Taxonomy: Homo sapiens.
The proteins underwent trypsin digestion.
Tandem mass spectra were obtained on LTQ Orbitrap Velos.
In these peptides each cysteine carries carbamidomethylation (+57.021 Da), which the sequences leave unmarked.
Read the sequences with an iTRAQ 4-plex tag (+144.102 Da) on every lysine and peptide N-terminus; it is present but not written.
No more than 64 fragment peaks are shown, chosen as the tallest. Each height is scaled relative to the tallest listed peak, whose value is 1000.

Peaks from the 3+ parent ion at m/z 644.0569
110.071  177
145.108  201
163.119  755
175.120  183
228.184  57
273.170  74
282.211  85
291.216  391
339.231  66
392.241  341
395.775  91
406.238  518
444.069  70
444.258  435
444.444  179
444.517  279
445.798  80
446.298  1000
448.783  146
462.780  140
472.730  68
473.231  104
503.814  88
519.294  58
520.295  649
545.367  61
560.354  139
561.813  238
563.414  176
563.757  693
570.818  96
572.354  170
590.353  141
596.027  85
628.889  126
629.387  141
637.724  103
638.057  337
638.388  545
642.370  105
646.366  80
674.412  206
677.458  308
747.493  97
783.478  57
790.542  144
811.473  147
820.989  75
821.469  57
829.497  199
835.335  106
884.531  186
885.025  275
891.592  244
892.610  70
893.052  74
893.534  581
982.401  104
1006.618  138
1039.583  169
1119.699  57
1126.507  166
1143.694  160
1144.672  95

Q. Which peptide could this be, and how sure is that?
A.
1. QKEHLDTLNKK (99%)

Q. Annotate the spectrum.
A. y1 = 291.216, y2 = 563.414, y2^2+ = 282.211, y3 = 677.458, y3^2+ = 339.231, y4 = 790.542, y4^2+ = 395.775, y5 = 891.592, y5^2+ = 446.298, y6 = 1006.618, y6^2+ = 503.814, y7 = 1119.699, y7^2+ = 560.354, y8^2+ = 628.889, y10^2+ = 829.497, b1 = 273.170, b2 = 545.367, b3 = 674.412, b4 = 811.473, b4^2+ = 406.238, b5^2+ = 462.780, b6 = 1039.583, b6^2+ = 520.295, b7^2+ = 570.818, y10-NH3^2+ = 820.989, b7-H2O^2+ = 561.813, a4 = 783.478, p-H2O^3+ = 638.057, p-NH3^3+ = 638.388, imm H = 110.071, y8^2+ M+1 = 629.387

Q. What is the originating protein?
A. Structural maintenance of chromosomes protein 6 (SMC6, Q96SB8), residues 822 to 832.